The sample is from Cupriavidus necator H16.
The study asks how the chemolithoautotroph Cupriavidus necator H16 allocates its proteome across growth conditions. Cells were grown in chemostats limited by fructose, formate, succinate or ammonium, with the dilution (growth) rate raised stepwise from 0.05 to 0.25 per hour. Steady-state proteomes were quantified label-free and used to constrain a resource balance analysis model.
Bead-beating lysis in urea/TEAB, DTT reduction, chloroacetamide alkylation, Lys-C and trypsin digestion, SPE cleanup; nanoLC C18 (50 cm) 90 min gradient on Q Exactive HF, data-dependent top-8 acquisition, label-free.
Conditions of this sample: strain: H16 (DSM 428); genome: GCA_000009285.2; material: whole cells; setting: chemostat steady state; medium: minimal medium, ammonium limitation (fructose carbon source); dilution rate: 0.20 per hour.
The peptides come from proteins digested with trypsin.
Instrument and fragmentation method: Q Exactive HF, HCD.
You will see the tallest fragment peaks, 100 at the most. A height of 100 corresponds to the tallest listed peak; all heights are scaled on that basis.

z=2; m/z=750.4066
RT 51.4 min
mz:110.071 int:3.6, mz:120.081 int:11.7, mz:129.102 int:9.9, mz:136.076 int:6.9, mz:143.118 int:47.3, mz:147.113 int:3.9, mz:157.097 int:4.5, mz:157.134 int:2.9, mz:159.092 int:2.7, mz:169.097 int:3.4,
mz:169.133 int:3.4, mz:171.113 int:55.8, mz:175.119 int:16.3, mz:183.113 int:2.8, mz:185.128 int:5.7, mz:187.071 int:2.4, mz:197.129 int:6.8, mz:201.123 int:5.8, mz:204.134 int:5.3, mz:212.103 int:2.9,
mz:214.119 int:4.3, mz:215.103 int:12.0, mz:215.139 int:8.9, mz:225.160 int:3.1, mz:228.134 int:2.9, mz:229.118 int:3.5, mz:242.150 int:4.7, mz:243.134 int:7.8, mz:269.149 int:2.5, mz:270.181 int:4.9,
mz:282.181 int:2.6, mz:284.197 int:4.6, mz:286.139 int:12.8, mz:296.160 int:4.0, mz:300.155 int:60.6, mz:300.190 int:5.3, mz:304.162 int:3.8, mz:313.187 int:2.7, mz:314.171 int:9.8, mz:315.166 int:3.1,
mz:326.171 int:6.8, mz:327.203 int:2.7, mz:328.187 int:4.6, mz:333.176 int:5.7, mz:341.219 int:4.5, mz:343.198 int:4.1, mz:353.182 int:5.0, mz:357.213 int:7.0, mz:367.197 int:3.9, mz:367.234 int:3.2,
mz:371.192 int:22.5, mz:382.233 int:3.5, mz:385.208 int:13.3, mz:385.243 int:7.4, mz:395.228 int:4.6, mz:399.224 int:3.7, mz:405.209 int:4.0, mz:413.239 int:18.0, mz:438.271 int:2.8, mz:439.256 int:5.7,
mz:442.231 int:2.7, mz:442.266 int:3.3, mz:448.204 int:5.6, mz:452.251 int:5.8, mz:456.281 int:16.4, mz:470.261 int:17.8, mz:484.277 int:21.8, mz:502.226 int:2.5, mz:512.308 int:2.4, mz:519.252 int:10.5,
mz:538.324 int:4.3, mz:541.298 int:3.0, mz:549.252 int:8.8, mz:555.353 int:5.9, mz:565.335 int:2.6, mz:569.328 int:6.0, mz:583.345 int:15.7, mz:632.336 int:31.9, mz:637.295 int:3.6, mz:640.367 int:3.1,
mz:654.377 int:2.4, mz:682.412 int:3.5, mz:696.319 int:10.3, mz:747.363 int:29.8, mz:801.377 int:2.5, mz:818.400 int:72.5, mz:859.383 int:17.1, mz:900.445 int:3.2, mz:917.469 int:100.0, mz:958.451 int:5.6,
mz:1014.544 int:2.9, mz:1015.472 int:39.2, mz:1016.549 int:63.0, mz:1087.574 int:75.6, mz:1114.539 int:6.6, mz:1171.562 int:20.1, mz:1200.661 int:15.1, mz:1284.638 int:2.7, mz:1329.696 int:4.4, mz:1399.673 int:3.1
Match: GIEIAVVADLNTER
Chance of being right: 99%
Molecular formula: C64H110N18O23
Monoisotopic mass: 1498.7991 Da
Matched intensity: 63%
Cleavages seen: 12 of 13
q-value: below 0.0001
Source protein: Homoserine dehydrogenase (thrA, Q0K9F8)
Location: 36-49
Organism: Cupriavidus necator
Neutral mass: 1498.799 Da
Stretches of unproven order: G1-I2
Annotated peaks: y1 = 175.119, y2 = 304.162, y3 = 405.209, y4 = 519.252, y5 = 632.336, y6 = 747.363, y7 = 818.400, y8 = 917.469, y10 = 1087.574, y11 = 1200.661, y12 = 1329.696, b2 = 171.113, b3 = 300.155, b4 = 413.239, b5 = 484.277, b6 = 583.345, b7 = 682.412, y4-NH3 = 502.226, y7-NH3 = 801.377, y8-NH3 = 900.445, b4-H2O = 395.228, b6-H2O = 565.335, a2 = 143.118, a4 = 385.243, a5 = 456.281, a6 = 555.353, int. IA-CO = 157.134, int. IA = 185.128, int. AD = 187.071, int. DL-CO = 201.123, int. IE-CO = 215.139, int. LN = 228.134, int. DL = 229.118, int. IE = 243.134, int. AVV = 270.181, int. IAV = 284.197, int. VAD = 286.139, int. EIA-H2O = 296.160, int. EIA = 314.171, int. AVVA = 341.219, int. VVAD = 385.208, int. VADL = 399.224